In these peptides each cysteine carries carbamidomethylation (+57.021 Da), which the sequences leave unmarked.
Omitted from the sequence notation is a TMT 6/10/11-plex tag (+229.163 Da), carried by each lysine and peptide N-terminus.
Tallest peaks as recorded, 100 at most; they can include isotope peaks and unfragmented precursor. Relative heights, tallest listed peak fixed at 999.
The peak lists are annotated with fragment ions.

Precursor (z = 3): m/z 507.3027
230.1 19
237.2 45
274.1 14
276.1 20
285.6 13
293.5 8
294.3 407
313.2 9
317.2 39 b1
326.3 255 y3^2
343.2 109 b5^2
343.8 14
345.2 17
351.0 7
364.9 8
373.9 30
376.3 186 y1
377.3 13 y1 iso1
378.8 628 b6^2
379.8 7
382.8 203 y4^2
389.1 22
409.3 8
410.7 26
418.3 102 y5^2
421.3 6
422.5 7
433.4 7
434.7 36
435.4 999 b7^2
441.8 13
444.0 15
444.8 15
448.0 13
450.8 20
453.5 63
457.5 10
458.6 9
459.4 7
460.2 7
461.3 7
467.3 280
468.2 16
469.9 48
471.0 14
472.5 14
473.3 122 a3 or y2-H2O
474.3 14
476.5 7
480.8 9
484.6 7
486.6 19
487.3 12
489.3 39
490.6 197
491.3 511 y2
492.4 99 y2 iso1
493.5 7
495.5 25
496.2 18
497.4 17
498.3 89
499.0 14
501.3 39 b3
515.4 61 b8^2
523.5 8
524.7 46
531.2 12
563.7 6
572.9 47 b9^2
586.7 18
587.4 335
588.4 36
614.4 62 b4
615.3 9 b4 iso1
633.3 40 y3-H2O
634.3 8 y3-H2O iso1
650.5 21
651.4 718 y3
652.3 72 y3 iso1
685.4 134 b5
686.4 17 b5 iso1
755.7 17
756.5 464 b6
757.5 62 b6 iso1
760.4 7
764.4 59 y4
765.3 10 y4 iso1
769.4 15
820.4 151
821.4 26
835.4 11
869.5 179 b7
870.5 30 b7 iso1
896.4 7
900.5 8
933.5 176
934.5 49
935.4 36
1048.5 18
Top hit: SALIAALCDK, probability 0.99
PTMs: only the fixed ones | Mass error: +1.1 ppm | Share of listed intensity explained: 66% | Source protein: Immunity-related GTPase family Q protein (IRGQ, Q8WZA9) | Position in protein: 21-30 | Precursor neutral mass: 1518.886 Da | Stretches of unproven order: A2-L3

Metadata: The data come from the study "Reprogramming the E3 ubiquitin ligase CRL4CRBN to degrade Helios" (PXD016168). Species of origin: Homo sapiens. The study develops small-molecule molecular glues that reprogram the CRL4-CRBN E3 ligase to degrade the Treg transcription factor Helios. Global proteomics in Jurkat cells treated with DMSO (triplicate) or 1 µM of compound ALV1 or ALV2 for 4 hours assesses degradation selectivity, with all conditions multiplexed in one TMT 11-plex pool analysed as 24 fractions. Recorded for this sample: run type: fraction series; strain: Jurkat; material: cells; health: T-cell acute lymphoblastic leukemia cell line; time: 4 hours; tmt channels: vehicle (DMSO) x3, ALV1 1 µM, ALV2 1 µM; fraction: 3. Digestion of the proteins employed trypsin. How were the spectra acquired? On Orbitrap Fusion Lumos, using CID. Expect fragment mass errors of up to 0.5 m/z.